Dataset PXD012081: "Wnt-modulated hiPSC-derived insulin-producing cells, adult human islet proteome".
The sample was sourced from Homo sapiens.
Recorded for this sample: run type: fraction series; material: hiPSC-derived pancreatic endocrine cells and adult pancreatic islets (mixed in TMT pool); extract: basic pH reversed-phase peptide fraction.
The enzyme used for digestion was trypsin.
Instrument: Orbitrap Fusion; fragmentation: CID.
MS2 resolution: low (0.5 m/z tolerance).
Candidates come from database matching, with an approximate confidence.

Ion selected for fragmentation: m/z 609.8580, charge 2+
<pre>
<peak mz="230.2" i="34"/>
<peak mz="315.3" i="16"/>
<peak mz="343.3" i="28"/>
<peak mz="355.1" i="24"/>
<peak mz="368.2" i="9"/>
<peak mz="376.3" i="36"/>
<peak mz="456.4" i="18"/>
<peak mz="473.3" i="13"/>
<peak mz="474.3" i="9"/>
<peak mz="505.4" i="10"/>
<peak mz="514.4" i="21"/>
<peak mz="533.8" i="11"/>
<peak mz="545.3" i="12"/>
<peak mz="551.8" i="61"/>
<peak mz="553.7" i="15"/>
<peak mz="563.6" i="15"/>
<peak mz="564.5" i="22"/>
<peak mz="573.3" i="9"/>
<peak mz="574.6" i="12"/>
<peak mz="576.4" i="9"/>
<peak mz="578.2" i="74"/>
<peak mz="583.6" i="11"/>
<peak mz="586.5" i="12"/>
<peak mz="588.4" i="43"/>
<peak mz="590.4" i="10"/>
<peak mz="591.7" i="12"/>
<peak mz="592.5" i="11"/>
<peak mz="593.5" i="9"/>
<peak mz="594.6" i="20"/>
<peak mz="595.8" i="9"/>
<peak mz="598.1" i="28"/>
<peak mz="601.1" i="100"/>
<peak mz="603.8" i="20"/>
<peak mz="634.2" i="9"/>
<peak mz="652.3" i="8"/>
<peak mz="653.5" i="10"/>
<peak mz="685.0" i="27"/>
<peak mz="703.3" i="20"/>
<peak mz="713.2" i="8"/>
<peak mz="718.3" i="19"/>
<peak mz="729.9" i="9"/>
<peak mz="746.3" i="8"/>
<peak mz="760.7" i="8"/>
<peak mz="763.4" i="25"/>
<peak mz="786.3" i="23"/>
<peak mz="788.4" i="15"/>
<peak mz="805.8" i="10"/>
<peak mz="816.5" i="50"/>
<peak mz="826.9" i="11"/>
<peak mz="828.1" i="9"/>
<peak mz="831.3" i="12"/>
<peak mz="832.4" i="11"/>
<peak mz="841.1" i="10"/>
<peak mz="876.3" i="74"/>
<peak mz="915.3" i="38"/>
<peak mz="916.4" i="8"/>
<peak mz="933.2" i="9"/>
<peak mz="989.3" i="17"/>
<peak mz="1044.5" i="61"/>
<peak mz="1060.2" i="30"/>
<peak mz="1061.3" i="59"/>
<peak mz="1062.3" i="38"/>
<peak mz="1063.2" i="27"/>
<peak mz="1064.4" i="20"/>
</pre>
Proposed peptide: (+229.16)-ILC(+57.02)SLVER
Estimated probability: 0.99
Modified residues: a TMT 6/10/11-plex tag on the N-terminus and carbamidomethylation on C3; Chemical formula: C50[13C]4H96N13[15N]O15S; Calculated mass: 1217.7005 Da; Precursor mass error: +0.8 ppm; Matched intensity: 34%; Bonds covered: 6 of 7; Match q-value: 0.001; Protein match: Transmembrane protein 168 (TMEM168, Q9H0V1); Position in protein: 135-142; Observed mass: 1217.701 Da; Residues the ladder does not order: C3-S4
Fragment matches:
315.3	a1
343.3	b1
456.4	b2
588.4	a3
601.1	prec-18^2+
703.3	b4
746.3	y6-17
763.4	y6
816.5	b5
876.3	y7
915.3	b6
916.4	b6 13C
1044.5	b7